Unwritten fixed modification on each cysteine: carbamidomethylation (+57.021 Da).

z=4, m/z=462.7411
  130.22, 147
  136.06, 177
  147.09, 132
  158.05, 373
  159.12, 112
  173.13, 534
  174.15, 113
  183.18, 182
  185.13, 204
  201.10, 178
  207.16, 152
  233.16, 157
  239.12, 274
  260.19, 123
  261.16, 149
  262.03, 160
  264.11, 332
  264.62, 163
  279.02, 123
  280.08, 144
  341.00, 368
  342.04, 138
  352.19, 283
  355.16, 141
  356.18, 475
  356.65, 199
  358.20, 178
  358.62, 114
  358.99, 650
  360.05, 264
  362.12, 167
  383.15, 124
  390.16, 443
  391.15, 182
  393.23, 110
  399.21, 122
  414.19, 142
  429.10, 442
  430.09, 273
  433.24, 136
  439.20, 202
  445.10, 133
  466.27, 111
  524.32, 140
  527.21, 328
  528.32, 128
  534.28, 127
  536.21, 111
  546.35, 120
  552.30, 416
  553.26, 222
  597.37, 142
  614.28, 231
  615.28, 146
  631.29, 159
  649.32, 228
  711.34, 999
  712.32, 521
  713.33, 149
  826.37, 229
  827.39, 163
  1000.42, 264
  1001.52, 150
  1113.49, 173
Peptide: SLTHLPIM[+15.9949]IDPSHGTGR - almost certain
Chemical formula: C79H130N24O25S | Calculated mass: 1846.9360 Da | Precursor error: -0.4 ppm | Intensity explained: 43% | Protein: 3-deoxy-D-arabinoheptulosonate-7-phosphate synthase (Tery_0171, Q11A11) | Residues: 269-285 | Taxon: Trichodesmium erythraeum | Neutral mass: 1846.935 Da | Stretches of unproven order: S1-L2, T3-H4, I7-I9, G14-R17
Ions assigned:
  130.22, 147 ?
  136.06, 177 ?
  147.09, 132 ?
  158.05, 373 y1-NH3
  159.12, 112 ?
  173.13, 534 a2
  174.15, 113 ?
  183.18, 182 b2-H2O
  185.13, 204 ?
  201.10, 178 b2
  207.16, 152 ?
  233.16, 157 ?
  239.12, 274 ?
  260.19, 123 ?
  261.16, 149 ?
  262.03, 160 ?
  264.11, 332 y5++
  264.62, 163 ?
  279.02, 123 ?
  280.08, 144 ?
  341.00, 368 ?
  342.04, 138 ?
  352.19, 283 ?
  355.16, 141 ?
  356.18, 475 y7++
  356.65, 199 ?
  358.20, 178 ?
  358.62, 114 ?
  358.99, 650 ?
  360.05, 264 ?
  362.12, 167 ?
  383.15, 124 ?
  390.16, 443 y4
  391.15, 182 ?
  393.23, 110 ?
  399.21, 122 ?
  414.19, 142 ?
  429.10, 442 ?
  430.09, 273 ?
  433.24, 136 ?
  439.20, 202 b4
  445.10, 133 ?
  466.27, 111 ?
  524.32, 140 a5
  527.21, 328 y5
  528.32, 128 y5 isotope
  534.28, 127 b5-H2O
  536.21, 111 ?
  546.35, 120 ?
  552.30, 416 b5
  553.26, 222 ?
  597.37, 142 ?
  614.28, 231 y6
  615.28, 146 ?
  631.29, 159 b6-H2O
  649.32, 228 b6
  711.34, 999 y7
  712.32, 521 y7 isotope
  713.33, 149 ?
  826.37, 229 y8
  827.39, 163 ?
  1000.42, 264 ?
  1001.52, 150 ?
  1113.49, 173 ?

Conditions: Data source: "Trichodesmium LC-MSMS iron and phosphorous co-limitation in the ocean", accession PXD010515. Species: Trichodesmium erythraeum IMS101. Sample details: strain: IMS101. Digestion: trypsin. Data were collected on Orbitrap Fusion. The fragment scans are low resolution (about ±0.5 m/z).